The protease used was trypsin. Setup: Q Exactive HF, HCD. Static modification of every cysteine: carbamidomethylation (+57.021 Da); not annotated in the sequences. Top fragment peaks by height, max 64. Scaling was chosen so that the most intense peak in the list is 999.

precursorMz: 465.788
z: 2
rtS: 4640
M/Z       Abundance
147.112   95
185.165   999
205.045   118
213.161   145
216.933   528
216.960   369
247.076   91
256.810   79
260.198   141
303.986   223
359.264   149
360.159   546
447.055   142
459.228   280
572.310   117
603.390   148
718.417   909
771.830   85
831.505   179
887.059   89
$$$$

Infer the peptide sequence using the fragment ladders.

The precursor at m/z 465.788, charge 2+, has a neutral mass of 929.561 Da.

Take water plus a proton (19.018) as the start and read the y series from the C-terminus:
y1 147.112: +128.094 = K
y2 260.198: +113.086 = L/I
y3 359.264: +99.066 = V
y5 603.390: +244.126 = a mass that would fit F + P, or L/I + M
y6 718.417: +115.027 = D
y7 831.505: +113.088 = L/I
Interval from the last y ion to the full peptide (MH+): 99.06 = V

We read the b series from the N-terminus, starting from a proton (1.007):
b2 213.161: +212.154 = a mass that would fit L/I + V
b4 459.228: +246.067 = a mass that would fit D + M
b5 572.310: +113.082 = L/I
What is left from the last b ion to MH+ less water: 340.25 = a stretch that the mass alone does not identify

Joining the ladders at b 459.228 and y 603.390: 131.04 = M

VIDMLVIK, calculated mass 929.562 Da, is the peptide that was matched. The steps do not tell L from I, so the letters chosen there are not shown by the ladders.

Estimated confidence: 0.99
Fragment assignments: y1 +K at 147.112; y2 +I at 260.198; y3 +V at 359.264; y5 +ML at 603.390; y6 +D at 718.417; y7 +I at 831.505; b2 +VI at 213.161; b4 +DM at 459.228; b5 +L at 572.310; a2 at 185.165; DM internal at 247.076; IDM internal at 360.159